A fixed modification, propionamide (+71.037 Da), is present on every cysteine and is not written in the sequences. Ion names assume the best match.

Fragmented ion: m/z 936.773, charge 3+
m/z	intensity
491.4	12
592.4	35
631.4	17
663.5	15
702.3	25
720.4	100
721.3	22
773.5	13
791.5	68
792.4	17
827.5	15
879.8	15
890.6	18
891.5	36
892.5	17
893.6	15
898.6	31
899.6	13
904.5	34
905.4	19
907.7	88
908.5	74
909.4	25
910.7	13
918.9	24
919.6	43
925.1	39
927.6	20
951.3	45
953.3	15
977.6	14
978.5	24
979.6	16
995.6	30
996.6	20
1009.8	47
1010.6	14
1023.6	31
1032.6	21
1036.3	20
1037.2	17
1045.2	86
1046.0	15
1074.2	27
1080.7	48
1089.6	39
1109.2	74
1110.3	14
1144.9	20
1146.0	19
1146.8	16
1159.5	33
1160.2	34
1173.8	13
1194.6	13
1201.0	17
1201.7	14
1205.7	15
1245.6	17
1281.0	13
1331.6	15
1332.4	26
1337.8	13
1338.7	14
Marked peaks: y4 491.4, y5 592.4, b5 631.4, y6 663.5, y7-H2O 702.3, y7 720.4, y8-H2O 773.5, y8 791.5, y8 iso1 792.4, b7-H2O 890.6, b7-NH3 891.5, b7-NH3 iso1 892.5, y9 904.5, y9 iso1 905.4, y17 2+ 907.7, y18 2+ 951.3, b16 2+ 953.3, b8-H2O 977.6, b8-NH3 978.5, b8-NH3 iso1 979.6, b8 995.6, b8 iso1 996.6, b17 2+ 1009.8, y19 2+ 1032.6, b18-H2O 2+ 1036.3, b18 2+ 1045.2, y20 2+ 1089.6, b20 2+ 1109.2, b21 2+ 1159.5
Peptide call: EFIQLNYSPYEGNDSFLAGATENTK
Match probability: 90%
Mods: none
Molecular formula: C125H182N30O44
Calculated mass: 2807.2926 Da
Matched intensity: 56%
From protein: Formate acetyltransferase (plfB, Q189V5)
Residues: 20-44
Taxon: Clostridioides difficile

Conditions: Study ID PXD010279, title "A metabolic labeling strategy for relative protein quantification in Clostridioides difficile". The biological material was derived from Clostridioides difficile 630. The sample: strain: 630Δerm; material: cells; extract: cytosolic protein fraction; medium: brain heart infusion (BHI) complex medium; time: late exponential phase; internal standard: 15N-labelled cells grown on 15N-CDCM. Proteolytic enzyme: trypsin. Data were collected with CID fragmentation on LTQ Orbitrap Velos. Expect fragment mass errors of up to 0.5 m/z.